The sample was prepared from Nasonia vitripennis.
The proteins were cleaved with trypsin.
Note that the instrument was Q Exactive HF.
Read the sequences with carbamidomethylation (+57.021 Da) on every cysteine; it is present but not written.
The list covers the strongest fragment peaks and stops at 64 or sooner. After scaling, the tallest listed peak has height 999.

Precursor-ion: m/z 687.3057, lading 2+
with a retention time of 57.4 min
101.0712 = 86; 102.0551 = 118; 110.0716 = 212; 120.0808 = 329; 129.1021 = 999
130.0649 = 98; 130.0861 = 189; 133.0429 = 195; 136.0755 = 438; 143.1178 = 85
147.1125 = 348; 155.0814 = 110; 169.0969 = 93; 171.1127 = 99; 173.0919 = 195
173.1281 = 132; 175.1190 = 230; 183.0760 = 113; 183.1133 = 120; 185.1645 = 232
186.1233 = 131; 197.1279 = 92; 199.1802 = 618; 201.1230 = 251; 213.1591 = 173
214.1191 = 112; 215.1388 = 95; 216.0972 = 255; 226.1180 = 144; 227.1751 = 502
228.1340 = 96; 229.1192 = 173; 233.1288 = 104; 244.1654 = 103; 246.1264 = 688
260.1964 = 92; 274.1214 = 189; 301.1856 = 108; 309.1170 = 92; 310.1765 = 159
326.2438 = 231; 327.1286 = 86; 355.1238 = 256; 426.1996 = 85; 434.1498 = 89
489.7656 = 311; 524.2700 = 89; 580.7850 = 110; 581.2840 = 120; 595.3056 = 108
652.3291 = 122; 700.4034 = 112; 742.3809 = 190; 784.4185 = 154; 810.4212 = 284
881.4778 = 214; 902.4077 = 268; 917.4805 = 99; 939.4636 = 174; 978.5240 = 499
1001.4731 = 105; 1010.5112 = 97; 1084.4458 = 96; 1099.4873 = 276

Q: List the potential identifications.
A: EAGDVCFADVYK
Conf.: 99%

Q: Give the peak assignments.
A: 102.0551 (a1) | 120.0808 (imm(F)) | 129.1021 (y1-18) | 130.0861 (y1-17) | 133.0429 (imm(C(cam))) | 136.0755 (imm(Y)) | 147.1125 (y1) | 173.0919 (a2) | 183.0760 (b2-18) | 310.1765 (y2) | 355.1238 (b4-18) | 524.2700 (y4) | 595.3056 (y5) | 742.3809 (y6) | 902.4077 (y7) | 1001.4731 (y8) | 1099.4873 (y9-17)

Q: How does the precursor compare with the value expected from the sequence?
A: theoretical_mz=687.3057; error=-0.1 ppm.

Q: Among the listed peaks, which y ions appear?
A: y1, y2, y4, y5, y6, y7 and y8.